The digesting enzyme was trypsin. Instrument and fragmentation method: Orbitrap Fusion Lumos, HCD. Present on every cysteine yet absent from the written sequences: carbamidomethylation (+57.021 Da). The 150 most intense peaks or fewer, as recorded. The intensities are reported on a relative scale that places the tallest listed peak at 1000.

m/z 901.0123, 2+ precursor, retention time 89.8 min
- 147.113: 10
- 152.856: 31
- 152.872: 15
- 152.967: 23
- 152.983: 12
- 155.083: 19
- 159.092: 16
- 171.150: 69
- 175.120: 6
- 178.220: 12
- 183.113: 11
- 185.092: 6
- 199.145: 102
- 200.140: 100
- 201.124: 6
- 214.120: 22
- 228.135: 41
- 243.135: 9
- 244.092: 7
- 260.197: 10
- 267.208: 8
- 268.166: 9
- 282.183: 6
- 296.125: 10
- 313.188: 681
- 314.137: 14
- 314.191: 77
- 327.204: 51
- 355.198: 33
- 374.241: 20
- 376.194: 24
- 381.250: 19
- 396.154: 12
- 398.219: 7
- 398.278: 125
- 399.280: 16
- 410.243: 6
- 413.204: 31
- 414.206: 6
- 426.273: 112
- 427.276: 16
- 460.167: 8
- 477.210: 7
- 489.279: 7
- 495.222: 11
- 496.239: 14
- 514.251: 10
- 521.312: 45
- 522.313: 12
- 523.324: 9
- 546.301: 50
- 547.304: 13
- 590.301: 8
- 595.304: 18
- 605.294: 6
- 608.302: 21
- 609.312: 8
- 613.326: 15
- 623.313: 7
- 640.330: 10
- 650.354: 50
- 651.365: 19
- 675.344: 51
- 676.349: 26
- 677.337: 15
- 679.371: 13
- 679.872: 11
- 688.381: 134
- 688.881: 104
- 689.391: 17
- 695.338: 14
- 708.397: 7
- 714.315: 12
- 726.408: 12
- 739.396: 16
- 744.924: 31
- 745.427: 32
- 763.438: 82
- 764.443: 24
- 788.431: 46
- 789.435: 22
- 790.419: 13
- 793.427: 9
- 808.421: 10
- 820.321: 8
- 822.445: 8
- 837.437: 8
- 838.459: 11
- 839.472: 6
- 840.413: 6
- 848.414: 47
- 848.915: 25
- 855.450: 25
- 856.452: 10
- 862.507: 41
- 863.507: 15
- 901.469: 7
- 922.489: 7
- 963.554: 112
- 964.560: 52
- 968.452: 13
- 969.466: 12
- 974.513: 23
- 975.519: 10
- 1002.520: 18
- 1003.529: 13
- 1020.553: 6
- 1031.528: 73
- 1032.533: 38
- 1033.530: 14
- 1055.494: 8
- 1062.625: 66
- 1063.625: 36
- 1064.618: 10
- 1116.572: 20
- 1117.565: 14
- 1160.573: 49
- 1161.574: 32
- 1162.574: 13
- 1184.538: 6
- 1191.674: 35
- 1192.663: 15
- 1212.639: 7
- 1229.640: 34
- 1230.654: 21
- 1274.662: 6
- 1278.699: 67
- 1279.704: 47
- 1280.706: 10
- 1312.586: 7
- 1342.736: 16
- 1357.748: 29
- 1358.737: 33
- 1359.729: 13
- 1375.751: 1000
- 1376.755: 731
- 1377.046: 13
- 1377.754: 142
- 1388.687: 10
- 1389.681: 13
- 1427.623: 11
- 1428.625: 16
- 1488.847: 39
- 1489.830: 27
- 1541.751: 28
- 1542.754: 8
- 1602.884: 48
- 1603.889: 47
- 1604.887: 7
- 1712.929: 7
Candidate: VVNLPSEVTVLEFNIK
Conf.: 0.99
Modifications: none | Formula: C83H137N19O25 | Calculated monoisotopic mass: 1800.0033 Da | Precursor error: +3.7 ppm | Cleavages seen: 14 of 15 | Peptide ends: one end was not made by the enzyme | Order taken from the database: none
Interpreted peaks: 147.113 [y1+] | 260.197 [y2+] | 374.241 [y3+] | 521.312 [y4+] | 650.354 [y5+] | 763.438 [y6+] | 862.507 [y7+] | 963.554 [y8+] | 1062.625 [y9+] | 1191.674 [y10+] | 1278.699 [y11+] | 1375.751 [y12+] | 688.381 [y12++] | 1488.847 [y13+] | 744.924 [y13++] | 1602.884 [y14+] | 199.145 [b2+] | 313.188 [b3+] | 426.273 [b4+] | 523.324 [b5+] | 739.396 [b7+] | 745.427 [y6-H2O+] | 1357.748 [y12-H2O+] | 1358.737 [y12-NH3+] | 679.371 [y12-H2O++] | 793.427 [y14-NH3++] | 922.489 [b9-NH3+] | 171.150 [a2+] | 398.278 [a4+] | 183.113 [int VT-H2O] | 185.092 [int PS] | 200.140 [int NL-CO] | 201.124 [int VT] | 214.120 [int VN] | 228.135 [int NL] | 243.135 [int LE] | 296.125 [int PSE-H2O] | 314.137 [int PSE] | 327.204 [int VNL] | 413.204 [int PSEV] | 514.251 [int PSEVT] | 613.326 [int PSEVTV] | 314.191 [b3+ isotope] | 399.280 [a4+ isotope] | 414.206 [int PSEV isotope] | 427.276 [b4+ isotope] | 522.313 [y4+ isotope] | 679.872 [y12-H2O++ isotope] | 688.881 [y12++ isotope] | 764.443 [y6+ isotope] | 863.507 [y7+ isotope] | 964.560 [y8+ isotope] | 1063.625 [y9+ isotope] | 1279.704 [y11+ isotope] | 1280.706 [y11+ 2nd isotope] | 1359.729 [y12-NH3+ isotope] | 1376.755 [y12+ isotope] | 1377.754 [y12+ 2nd isotope] | 1603.889 [y14+ isotope] | 1604.887 [y14+ 2nd isotope]